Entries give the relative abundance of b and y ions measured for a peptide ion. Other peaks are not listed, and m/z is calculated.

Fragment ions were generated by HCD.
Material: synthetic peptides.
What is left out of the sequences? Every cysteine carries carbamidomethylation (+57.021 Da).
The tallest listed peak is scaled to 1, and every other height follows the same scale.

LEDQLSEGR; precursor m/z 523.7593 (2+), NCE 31
175.119:0.020 "y(1)"
232.140:0.150 "y(2)"
243.134:0.350 "b(2)"
358.161:0.100 "b(3)"
361.183:0.080 "y(3)"
448.215:0.530 "y(4)"
486.219:0.060 "b(4)"
561.299:0.370 "y(5)"
599.304:0.020 "b(5)"
689.358:0.270 "y(6)"
804.385:1.000 "y(7)"
933.427:0.270 "y(8)"

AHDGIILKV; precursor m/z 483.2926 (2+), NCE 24
118.086:0.030 "y(1)"
209.103:0.560 "b(2)"
246.181:0.360 "y(2)"
324.130:0.130 "b(3)"
359.265:0.120 "y(3)"
381.152:0.030 "b(4)"
424.753:0.100 "b(8)²⁺"
447.774:0.390 "y(8)²⁺"
472.349:0.050 "y(4)"
494.236:0.230 "b(5)"
585.433:0.010 "y(5)"
607.320:0.570 "b(6)"
642.455:0.130 "y(6)"
720.404:1.000 "b(7)"
757.482:0.600 "y(7)"
848.499:0.040 "b(8)"

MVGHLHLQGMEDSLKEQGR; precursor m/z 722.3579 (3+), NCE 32
175.119:0.103 "y(1)"
231.116:0.205 "b(2)"
232.140:0.128 "y(2)"
288.138:0.051 "b(3)"
309.172:0.205 "y(5)²⁺"
338.173:0.026 "b(6)²⁺"
360.199:0.333 "y(3)"
365.714:0.077 "y(6)²⁺"
394.715:0.026 "b(7)²⁺"
409.230:0.333 "y(7)²⁺"
425.197:0.359 "b(4)"
458.745:0.154 "b(8)²⁺"
466.743:0.231 "y(8)²⁺"
487.255:0.410 "b(9)²⁺"
489.242:0.667 "y(4)"
531.265:0.128 "y(9)²⁺"
538.281:0.333 "b(5)"
552.776:0.077 "b(10)²⁺"
596.785:0.077 "y(10)²⁺"
617.337:0.795 "y(5)"
625.296:0.231 "y(11)²⁺"
674.810:0.205 "b(12)²⁺"
675.340:0.333 "b(6)"
689.325:0.205 "y(12)²⁺"
718.326:0.128 "b(13)²⁺"
730.421:0.256 "y(6)"
745.867:0.359 "y(13)²⁺"
788.424:0.256 "b(7)"
814.396:1.000 "y(14)²⁺"
817.453:0.436 "y(7)"
870.939:0.461 "y(15)²⁺"
903.437:0.051 "b(16)²⁺"
916.482:0.128 "b(8)"
932.480:0.385 "y(8)"
939.468:0.077 "y(16)²⁺"
967.979:0.564 "y(17)²⁺"
973.504:0.103 "b(9)"
1017.513:0.154 "y(18)²⁺"
1061.522:0.308 "y(9)"
1104.544:0.051 "b(10)"
1192.563:0.077 "y(10)"
1233.587:0.051 "b(11)"
1249.584:0.359 "y(11)"
1348.614:0.077 "b(12)"
1377.643:0.154 "y(12)"
1435.646:0.026 "b(13)"
1490.727:0.103 "y(13)"
1627.786:0.026 "y(14)"

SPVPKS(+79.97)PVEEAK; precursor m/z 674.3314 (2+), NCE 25
147.113:0.140 "y(1)"
185.092:0.240 "b(2)"
218.150:0.210 "y(2)"
284.160:0.460 "b(3)"
347.193:0.120 "y(3)"
476.235:0.110 "y(4)"
509.308:0.050 "b(5)"
532.755:1.000 "y(9)²⁺"
565.760:0.040 "b(10)²⁺"
582.289:0.310 "y(10)²⁺"
601.279:0.040 "b(11)²⁺"
630.815:0.040 "y(11)²⁺"
672.356:0.290 "y(6)"
676.307:0.040 "b(6)"
839.355:0.070 "y(7)"
872.428:0.050 "b(8)"
1001.470:0.080 "b(9)"
1064.502:0.930 "y(9)"
1130.513:0.130 "b(10)"
1163.571:0.050 "y(10)"
1201.550:0.060 "b(11)"

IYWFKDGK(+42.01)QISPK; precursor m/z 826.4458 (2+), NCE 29
147.113:0.080 "y(1)"
244.166:0.630 "y(2)"
277.155:0.430 "b(2)"
331.198:0.510 "y(3)"
444.282:0.090 "y(4)"
463.234:0.400 "b(3)"
521.798:0.140 "y(9)²⁺"
572.340:0.100 "y(5)"
595.332:0.220 "y(10)²⁺"
610.302:0.090 "b(4)"
688.372:1.000 "y(11)²⁺"
742.446:0.030 "y(6)"
769.904:0.340 "y(12)²⁺"
799.467:0.520 "y(7)"
853.424:0.100 "b(6)"
914.494:0.590 "y(8)"
1042.589:0.550 "y(9)"
1080.551:0.030 "b(8)"
1189.658:0.500 "y(10)"
1208.610:0.070 "b(9)"
1321.694:0.070 "b(10)"
1375.737:0.280 "y(11)"
1408.726:0.130 "b(11)"